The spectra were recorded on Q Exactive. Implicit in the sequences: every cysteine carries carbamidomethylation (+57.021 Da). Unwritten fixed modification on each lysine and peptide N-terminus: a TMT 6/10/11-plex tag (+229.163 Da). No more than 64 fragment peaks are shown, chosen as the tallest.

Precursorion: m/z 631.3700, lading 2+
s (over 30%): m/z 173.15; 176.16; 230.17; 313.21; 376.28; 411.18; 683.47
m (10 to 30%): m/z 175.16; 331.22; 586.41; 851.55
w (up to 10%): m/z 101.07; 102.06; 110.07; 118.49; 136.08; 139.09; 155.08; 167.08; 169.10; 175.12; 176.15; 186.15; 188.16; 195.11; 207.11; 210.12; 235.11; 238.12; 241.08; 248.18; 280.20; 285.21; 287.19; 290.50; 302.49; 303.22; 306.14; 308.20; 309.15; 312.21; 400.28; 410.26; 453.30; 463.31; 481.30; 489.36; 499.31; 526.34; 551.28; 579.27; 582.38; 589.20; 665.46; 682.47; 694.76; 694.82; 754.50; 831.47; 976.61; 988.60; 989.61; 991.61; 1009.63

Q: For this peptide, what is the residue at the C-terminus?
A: Lysine, written K.

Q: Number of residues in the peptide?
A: It has 7 residues.

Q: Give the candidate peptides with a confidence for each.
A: T[Phospho]PAPPIK
Certainty: 0.99
Other contenders: none

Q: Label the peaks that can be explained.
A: 230.17 is intact tag, 308.20 is int(PPI), 376.28 is y1+, 410.26 is b2-H3PO4+, 411.18 is b1+, 481.30 is b3-H3PO4+, 489.36 is y2+, 551.28 is a3+, 579.27 is b3+, 582.38 is precursor-H3PO4++, 586.41 is y3+, 665.46 is y4-H2O+, 683.47 is y4+, 754.50 is y5+, 851.55 is y6+